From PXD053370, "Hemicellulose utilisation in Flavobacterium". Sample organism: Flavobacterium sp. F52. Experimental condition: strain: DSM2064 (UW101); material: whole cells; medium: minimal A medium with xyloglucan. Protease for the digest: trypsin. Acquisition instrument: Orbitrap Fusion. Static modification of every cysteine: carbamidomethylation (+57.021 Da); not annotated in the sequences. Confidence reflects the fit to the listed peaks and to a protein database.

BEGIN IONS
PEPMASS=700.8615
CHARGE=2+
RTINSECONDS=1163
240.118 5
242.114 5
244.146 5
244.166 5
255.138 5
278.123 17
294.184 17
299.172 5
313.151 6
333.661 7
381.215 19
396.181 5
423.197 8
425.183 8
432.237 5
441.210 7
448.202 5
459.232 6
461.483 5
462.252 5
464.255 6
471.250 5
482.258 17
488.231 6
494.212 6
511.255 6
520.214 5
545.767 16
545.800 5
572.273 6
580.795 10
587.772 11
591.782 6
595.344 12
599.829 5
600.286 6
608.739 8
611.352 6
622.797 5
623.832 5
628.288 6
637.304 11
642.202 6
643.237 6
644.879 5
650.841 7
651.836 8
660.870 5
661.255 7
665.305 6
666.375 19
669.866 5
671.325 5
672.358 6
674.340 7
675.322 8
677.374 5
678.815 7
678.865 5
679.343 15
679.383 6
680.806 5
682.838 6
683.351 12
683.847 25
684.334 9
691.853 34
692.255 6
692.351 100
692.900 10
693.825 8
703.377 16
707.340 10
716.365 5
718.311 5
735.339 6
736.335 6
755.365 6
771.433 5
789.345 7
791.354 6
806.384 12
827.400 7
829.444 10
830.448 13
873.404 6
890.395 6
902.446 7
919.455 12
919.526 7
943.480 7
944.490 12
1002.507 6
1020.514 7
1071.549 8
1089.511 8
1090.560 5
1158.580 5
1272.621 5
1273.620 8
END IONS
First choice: KNSQNYAITSFK
Reliability: secure
Modifications: none | Precursor mass error: -0.8 ppm | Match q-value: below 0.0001
Marked peaks: 692.351: prec-NH3++, 691.853: prec-H2O++, 666.375: y6, 381.215: y3, 294.184: y2, 482.258: y4, 545.767: b10-NH3++, 806.384: b7, 595.344: y5, 919.455: b8, 829.444: y7, 1071.549: y9, 1089.511: b10-H2O, 1020.514: b9, 902.446: b8-NH3, 789.345: b7-NH3, 943.480: y8, 441.210: b4-NH3, 313.151: b3-NH3, 1002.507: b9-H2O, 735.339: b6, 464.255: y4-H2O, 572.273: b5, 718.311: b6-NH3, 1158.580: y10, 1272.621: y11